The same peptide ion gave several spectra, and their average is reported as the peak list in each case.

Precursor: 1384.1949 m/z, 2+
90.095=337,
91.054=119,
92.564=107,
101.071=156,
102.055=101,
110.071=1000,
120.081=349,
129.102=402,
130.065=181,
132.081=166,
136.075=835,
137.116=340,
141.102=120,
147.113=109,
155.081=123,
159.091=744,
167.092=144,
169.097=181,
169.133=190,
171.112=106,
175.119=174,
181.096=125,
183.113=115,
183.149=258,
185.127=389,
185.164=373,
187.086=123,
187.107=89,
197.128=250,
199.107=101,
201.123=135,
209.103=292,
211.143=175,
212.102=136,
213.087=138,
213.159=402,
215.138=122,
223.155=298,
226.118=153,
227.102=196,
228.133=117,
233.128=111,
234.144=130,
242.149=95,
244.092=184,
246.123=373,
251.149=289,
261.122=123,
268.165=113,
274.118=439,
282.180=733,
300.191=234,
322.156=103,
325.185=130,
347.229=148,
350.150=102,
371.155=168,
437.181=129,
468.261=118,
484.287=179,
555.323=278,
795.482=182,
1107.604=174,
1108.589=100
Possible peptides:
  LVSWYDN(+0.98)ETGYSN(+0.98)KVLDLIAHISK [probable, 90%]
Modified residues: deamidation on N7 and deamidation on N13
Matched intensity: 41%
Backbone bonds with an ion: 7 of 23
Taxon: Escherichia coli
Residues the ladder does not order: L1-V2, W4-I19
Peak annotations:
* 147.11 = y1
* 234.14 = y2
* 347.23 = y3
* 484.29 = y4
* 555.32 = y5
* 213.16 = b2
* 300.19 = b3
* 129.10 = y1-H2O
* 282.18 = b3-H2O
* 468.26 = b4-H2O
* 185.16 = a2
* 437.18 = internal SWY
* 102.06 = imm. E
* 110.07 = imm. H
* 136.08 = imm. Y
* 159.09 = imm. W

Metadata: Derived from Escherichia coli. Precursors were fragmented using HCD.